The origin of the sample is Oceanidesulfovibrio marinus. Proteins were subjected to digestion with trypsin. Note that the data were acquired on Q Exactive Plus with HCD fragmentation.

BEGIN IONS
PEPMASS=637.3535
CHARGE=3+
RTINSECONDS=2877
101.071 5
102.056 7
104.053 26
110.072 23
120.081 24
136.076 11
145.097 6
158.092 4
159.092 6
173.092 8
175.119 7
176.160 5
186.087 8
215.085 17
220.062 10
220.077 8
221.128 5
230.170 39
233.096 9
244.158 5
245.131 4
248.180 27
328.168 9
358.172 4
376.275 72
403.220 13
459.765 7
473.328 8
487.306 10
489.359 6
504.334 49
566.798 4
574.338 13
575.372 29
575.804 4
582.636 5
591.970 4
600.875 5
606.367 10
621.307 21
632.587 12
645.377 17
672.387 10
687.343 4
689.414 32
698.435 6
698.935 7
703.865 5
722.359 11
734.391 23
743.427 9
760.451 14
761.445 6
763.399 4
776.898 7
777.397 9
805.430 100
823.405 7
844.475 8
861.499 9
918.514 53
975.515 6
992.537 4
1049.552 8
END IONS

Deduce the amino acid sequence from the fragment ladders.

Converting the precursor at m/z 637.3535 (3+) to neutral mass gives 1909.039 Da.

The y-ion series, read from the C-terminus, with a start of 19.018 (water plus a proton):
y1 376.275: +357.257 = K(+229.16)
y2 504.334: +128.059 = Q
y3 575.372: +71.038 = A
y4 689.414: +114.042 = N
y5 760.451: +71.037 = A
y6 861.499: +101.048 = T
y7 992.537: +131.038 = M
Gap from the last y ion to MH+: 917.51 = a gap of unknown composition

b ladder as read from the N-terminus, with a proton (1.007) as the base:
b 621.307: +620.300 = a gap of unknown composition
b 734.391: +113.084 = L/I
b 805.430: +71.039 = A
b 918.514: +113.084 = L/I
b 1049.552: +131.038 = M

These steps get as far as <gap 620.300>LALMTANAQK[TMT6plex], leaving the gaps open. I and L are not distinguished.

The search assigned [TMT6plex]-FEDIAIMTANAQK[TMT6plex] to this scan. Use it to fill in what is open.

620.300 Da is [TMT6plex]-FED, whose residues add up to 620.301.
The peptide's calculated mass is 1909.038 Da.

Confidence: very strong
Fragment assignments: 101.071 (imm(Q)); 102.056 (imm(E)); 104.053 (imm(M)); 120.081 (imm(F)); 145.097 (internal TA-CO); 158.092 (internal AN-CO); 173.092 (internal TA); 186.087 (internal AN); 215.085 (internal MT-H2O); 230.170 (tag ion); 233.096 (internal MT); 244.158 (y(2)-NH3++); 245.131 (internal IM); 358.172 (internal TANA); 376.275 (y(1)+); 487.306 (y(2)-NH3+); 504.334 (y(2)+); 575.372 (y(3)+); 621.307 (b(3)+); 645.377 (y(10)++); 672.387 (y(4)-NH3+); 689.414 (y(4)+); 734.391 (b(4)+); 743.427 (y(5)-NH3+); 760.451 (y(5)+); 805.430 (b(5)+); 844.475 (y(6)-NH3+); 861.499 (y(6)+); 918.514 (b(6)+); 975.515 (y(7)-NH3+); 992.537 (y(7)+); 1049.552 (b(7)+)